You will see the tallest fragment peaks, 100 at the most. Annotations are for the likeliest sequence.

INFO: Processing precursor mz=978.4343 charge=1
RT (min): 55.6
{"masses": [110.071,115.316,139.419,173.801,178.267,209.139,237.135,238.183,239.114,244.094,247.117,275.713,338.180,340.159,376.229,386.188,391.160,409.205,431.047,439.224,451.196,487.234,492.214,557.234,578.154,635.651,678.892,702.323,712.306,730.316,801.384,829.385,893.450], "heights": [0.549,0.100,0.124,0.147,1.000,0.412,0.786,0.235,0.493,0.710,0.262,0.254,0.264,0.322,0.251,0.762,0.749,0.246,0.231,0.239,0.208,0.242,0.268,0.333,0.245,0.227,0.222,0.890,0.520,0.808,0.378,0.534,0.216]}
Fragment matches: {"386.188": "y3", "487.234": "y4", "244.094": "b2", "391.160": "b3", "492.214": "b4", "730.316": "b6", "829.385": "b7", "712.306": "b6-H2O", "702.323": "a6", "338.180": "THV internal", "110.071": "imm(H)"}
Likeliest peptide: NEFTTHVM
Assignment confidence: firm, 99%
Calculated mass: 977.4277 Da; Error: -0.7 ppm; Matched intensity: 48%; Bonds covered: 6 of 7; Measured neutral mass: 977.427 Da; Stretches of unproven order: N1-E2

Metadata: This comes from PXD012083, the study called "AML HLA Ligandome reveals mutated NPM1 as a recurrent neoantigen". Source species: Homo sapiens. Sample details: clinical group: acute myeloid leukemia; extract: HLA-bound peptides (immunoprecipitation). The peptides went into the measurement without being digested by a protease. The data were collected using HCD fragmentation.